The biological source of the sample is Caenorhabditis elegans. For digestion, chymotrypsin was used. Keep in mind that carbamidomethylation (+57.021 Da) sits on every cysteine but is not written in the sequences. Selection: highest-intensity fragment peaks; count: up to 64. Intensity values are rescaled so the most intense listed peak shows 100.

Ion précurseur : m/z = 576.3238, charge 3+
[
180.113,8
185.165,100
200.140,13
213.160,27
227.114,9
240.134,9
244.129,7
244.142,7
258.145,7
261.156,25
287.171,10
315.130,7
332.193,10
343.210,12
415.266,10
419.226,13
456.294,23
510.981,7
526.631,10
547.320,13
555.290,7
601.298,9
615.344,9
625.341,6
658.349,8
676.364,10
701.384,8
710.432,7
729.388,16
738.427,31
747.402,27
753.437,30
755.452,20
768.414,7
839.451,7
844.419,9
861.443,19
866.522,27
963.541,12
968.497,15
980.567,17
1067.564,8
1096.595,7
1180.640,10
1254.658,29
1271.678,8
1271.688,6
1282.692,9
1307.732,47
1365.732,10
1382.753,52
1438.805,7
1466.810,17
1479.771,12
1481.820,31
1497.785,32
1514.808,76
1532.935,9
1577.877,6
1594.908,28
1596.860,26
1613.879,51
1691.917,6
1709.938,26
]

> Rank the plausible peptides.
IVSRPGQKNAEKSAKN (firm, 99%)

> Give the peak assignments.
185.165	a2
200.140	int. AK
213.160	b2
240.134	int. EK-H2O
244.129	y2-NH3
244.142	int. SR
258.145	int. EK
261.156	y2
287.171	int. KSA
315.130	int. NAE
332.193	y3
343.210	int. VSR
415.266	int. KSAK
419.226	y4
456.294	b4
547.320	y5
658.349	y6-H2O
676.364	y6
710.432	a7
729.388	y7-H2O
738.427	b7
747.402	y7
844.419	y8-NH3
861.443	y8
866.522	b8
963.541	b9-NH3
980.567	b9
1180.640	b11
1271.678	y12
1466.810	b14
1497.785	y14-NH3
1514.808	y14
1577.877	b15-NH3
1594.908	b15
1596.860	y15-NH3
1613.879	y15

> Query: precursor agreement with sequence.
Compared with the calculated m/z (576.3235), the error amounts to +0.6 ppm.

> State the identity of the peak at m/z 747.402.
m/z 747.402: y7, the last 7 residues (AEKSAKN), charge 1+.

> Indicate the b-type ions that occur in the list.
b2, b4, b7, b8, b9, b11, b14 and b15.

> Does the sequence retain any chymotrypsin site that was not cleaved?
There are none.